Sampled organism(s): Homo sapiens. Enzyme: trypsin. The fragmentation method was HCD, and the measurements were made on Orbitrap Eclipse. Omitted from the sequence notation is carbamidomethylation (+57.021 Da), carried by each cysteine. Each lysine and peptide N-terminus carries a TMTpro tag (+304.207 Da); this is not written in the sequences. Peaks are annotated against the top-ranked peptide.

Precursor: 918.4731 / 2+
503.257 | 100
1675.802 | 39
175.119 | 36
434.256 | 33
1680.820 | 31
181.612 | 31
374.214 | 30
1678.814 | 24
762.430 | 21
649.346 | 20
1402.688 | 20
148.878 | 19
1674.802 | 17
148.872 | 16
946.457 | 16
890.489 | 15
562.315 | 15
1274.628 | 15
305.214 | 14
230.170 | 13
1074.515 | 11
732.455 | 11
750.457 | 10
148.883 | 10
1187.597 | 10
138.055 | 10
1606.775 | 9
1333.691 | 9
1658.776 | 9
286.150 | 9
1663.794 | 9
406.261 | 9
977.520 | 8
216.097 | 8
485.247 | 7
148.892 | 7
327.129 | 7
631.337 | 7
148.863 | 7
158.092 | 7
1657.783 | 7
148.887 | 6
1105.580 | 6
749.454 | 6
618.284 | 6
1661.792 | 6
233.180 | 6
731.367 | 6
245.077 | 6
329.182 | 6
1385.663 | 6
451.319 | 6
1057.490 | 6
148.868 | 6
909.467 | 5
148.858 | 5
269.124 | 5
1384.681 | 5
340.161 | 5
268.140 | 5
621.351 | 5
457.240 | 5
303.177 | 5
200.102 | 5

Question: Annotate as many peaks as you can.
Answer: 175.119 y1 +R; 303.177 y2 +Q; 374.214 y3 +A; 503.257 y4 +E; 618.284 y5 +D; 731.367 y6 +L; 946.457 y8 +SQ; 1074.515 y9 +Q; 1187.597 y10 +L; 1274.628 y11 +S; 1402.688 y12 +Q; 434.256 b1 +E; 562.315 b2 +Q; 649.346 b3 +S; 762.430 b4 +L; 890.489 b5 +Q; 977.520 b6 +S; 1105.580 b7 +Q; 1333.691 b9 +LD; 158.092 y1-NH3; 286.150 y2-NH3; 485.247 y4-H2O; 1057.490 y9-NH3; 1384.681 y12-H2O; 1385.663 y12-NH3; 631.337 b3-H2O; 406.261 a1; 621.351 a3; 909.467 p-H2O^2; 200.102 internal AQ; 216.097 internal QS; 245.077 internal DE; 329.182 internal QSL; 457.240 internal QSLQ; 305.214 whole tag

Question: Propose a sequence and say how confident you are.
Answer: EQSLQSQLDEAQR 0.99

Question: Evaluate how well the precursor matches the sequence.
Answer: The computed m/z is 918.4746; the error is therefore -1.6 ppm.

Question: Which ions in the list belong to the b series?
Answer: b1, b2, b3, b4, b5, b6, b7 and b9.

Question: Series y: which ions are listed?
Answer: y1, y2, y3, y4, y5, y6, y8, y9, y10, y11 and y12.

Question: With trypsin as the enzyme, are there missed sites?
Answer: Zero missed sites.